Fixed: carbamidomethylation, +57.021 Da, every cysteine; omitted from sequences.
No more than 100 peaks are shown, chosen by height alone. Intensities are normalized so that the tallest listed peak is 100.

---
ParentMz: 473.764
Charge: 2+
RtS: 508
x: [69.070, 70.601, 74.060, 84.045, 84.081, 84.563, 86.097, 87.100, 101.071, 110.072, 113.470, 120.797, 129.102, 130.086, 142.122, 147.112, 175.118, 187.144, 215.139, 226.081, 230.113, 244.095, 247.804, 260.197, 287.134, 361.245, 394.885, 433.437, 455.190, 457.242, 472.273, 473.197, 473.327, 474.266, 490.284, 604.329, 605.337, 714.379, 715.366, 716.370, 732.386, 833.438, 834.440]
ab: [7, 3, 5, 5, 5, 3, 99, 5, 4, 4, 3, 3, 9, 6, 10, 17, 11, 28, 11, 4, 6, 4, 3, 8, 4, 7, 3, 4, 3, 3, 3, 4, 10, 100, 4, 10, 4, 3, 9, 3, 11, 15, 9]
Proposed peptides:
* ITQNETIK: high
PTMs: none | Molecular formula: C40H71N11O15 | Monoisotopic mass: 945.5131 Da | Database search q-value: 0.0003 | From protein: 60S ribosomal protein L11 (ASPBRDRAFT_126882, A0A1L9UHX0) | Position in protein: 158-165 | Organism: Aspergillus brasiliensis | Observed mass: 945.513 Da
Fragment annotation: Imm-T (74.060), Imm-E-H2O (84.045), Imm-K-NH3 (84.081), Imm-L/I (86.097), Imm-L/I isotope (87.100), Imm-Q (101.071), y1-H2O (129.102), y1-NH3 (130.086), y1 (147.112), a2 (187.144), b2 (215.139), int(NE-H2O) (226.081), int(TQ) (230.113), int(NE) (244.095), y2 (260.197), y3 (361.245), b4 (457.242), y4-H2O (472.273), int(TQNE) (473.197), y4 (490.284), y5 (604.329), y5 isotope (605.337), y6-H2O (714.379), y6-NH3 (715.366), y6-NH3 isotope (716.370), y6 (732.386), y7 (833.438), y7 isotope (834.440)

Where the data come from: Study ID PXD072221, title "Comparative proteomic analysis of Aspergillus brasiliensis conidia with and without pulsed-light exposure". This one is from Aspergillus brasiliensis CBS 101740. Experimental condition: strain: CBS 101740; material: conidia; treatment: pulsed light; dose: 1.24 J/cm2. The proteins had been digested by trypsin. Source instrument: Q Exactive HF.